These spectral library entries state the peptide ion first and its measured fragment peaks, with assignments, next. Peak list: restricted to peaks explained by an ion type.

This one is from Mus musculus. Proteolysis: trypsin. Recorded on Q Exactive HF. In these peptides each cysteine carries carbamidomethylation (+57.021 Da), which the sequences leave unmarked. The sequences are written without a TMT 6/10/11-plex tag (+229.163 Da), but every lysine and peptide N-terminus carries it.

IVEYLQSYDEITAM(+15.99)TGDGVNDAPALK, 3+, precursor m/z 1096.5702
101.071 ... 9 (imm Q)
102.055 ... 6 (imm E)
136.076 ... 27 (imm Y)
141.102 ... 5 (int(AP-CO))
169.098 ... 10 (int(AP))
173.092 ... 5 (int(TA))
197.129 ... 11 (int(IT-H2O))
215.139 ... 5 (int(IT))
229.118 ... 5 (int(VE))
230.078 ... 5 (int(ND))
230.171 ... 78 (whole tag)
245.077 ... 17 (int(DE))
249.090 ... 5 (int(M(+15.99)T))
279.098 ... 6 (int(YD))
284.124 ... 5 (int(DAP))
315.260 ... 11 (a1)
343.255 ... 26 (b1)
366.129 ... 10 (int(SYD))
376.276 ... 80 (y1)
442.323 ... 19 (b2)
489.361 ... 28 (y2)
543.372 ... 5 (a3)
560.397 ... 12 (y3)
571.366 ... 44 (b3)
657.451 ... 100 (y4)
706.437 ... 9 (a4)
728.488 ... 43 (y5)
734.430 ... 65 (b4)
819.517 ... 6 (a5)
843.518 ... 14 (y6)
847.514 ... 47 (b5)
947.578 ... 5 (a6)
957.560 ... 18 (y7)
975.573 ... 39 (b6)
1044.593 ... 14 (b7-H2O)
1062.605 ... 17 (b7)
1113.641 ... 5 (y9)
1207.655 ... 7 (b8-H2O)
1340.698 ... 18 (b9)
1469.736 ... 15 (b10)
Est. probability: 99%

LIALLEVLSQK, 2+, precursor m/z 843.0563
185.129 ... 4 (int(IA))
199.181 ... 2 (int(LL-CO))
201.124 ... 1 (int(LS))
227.176 ... 3 (int(LL))
229.119 ... 2 (int(EV))
230.171 ... 100 (whole tag)
243.134 ... 5 (int(LE))
298.213 ... 7 (int(IAL))
315.260 ... 31 (a1)
342.203 ... 4 (int(LEV))
343.255 ... 64 (b1)
356.218 ... 3 (int(LLE))
376.276 ... 25 (y1)
427.256 ... 4 (int(ALLE))
428.344 ... 10 (a2)
455.286 ... 2 (int(LLEV))
456.339 ... 43 (b2)
487.309 ... 3 (y2-NH3)
499.382 ... 5 (a3)
504.335 ... 13 (y2)
527.377 ... 58 (b3)
573.357 ... 2 (y3-H2O)
574.344 ... 1 (y3-NH3)
591.368 ... 32 (y3)
612.465 ... 7 (a4)
640.461 ... 43 (b4)
704.452 ... 21 (y4)
725.549 ... 3 (a5)
753.546 ... 22 (b5)
803.520 ... 13 (y5)
854.594 ... 4 (a6)
882.589 ... 36 (b6)
914.554 ... 2 (y6-H2O)
932.564 ... 11 (y6)
953.660 ... 2 (a7)
981.658 ... 15 (b7)
1045.649 ... 10 (y7)
1094.741 ... 4 (b8)
1158.734 ... 5 (y8)
1229.768 ... 8 (y9)
1342.858 ... 4 (y10)
Est. probability: 99%